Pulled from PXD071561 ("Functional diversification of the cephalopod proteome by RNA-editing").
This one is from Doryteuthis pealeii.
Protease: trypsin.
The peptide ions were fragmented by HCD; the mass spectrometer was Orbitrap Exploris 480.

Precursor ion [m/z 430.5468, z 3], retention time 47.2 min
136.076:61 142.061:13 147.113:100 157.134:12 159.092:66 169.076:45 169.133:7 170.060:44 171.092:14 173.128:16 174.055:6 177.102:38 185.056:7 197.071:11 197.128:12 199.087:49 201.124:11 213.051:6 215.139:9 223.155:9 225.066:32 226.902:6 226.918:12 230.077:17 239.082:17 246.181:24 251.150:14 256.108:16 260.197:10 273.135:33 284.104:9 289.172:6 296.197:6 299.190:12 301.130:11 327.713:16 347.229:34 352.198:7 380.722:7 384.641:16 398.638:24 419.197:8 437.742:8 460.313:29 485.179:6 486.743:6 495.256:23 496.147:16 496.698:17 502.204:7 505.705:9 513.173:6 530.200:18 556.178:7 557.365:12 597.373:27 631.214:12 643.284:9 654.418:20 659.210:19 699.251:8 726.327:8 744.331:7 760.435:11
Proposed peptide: NWDNYHITVK
Probability correct: 0.99
Elemental formula: C59H84N16O17 | Calculated mass: 1288.6200 Da | Matched intensity: 51% | Precursor neutral mass: 1288.619 Da | Residues whose order the peaks leave open: N1-W2
Explained peaks: y1 (147.113) | imm W (159.092) | imm Y (136.076) | y3 (347.229) | a2 (273.135) | y4 (460.313) | y5 (597.373) | y2 (246.181) | y8++ (495.256) | b4 (530.200) | int(DN) (230.077) | int(TV-CO) (173.128) | int(HI) (251.150) | int(IT-H2O) (197.128) | y5++ (299.190) | b2 (301.130) | int(TV) (201.124) | y6 (760.435) | int(IT) (215.139) | b2-NH3 (284.104) | int(HI-CO) (223.155) | y7++ (437.742) | int(HIT) (352.198) | a4 (502.204) | y6++ (380.722) | b4-NH3 (513.173) | y8-NH3++ (486.743)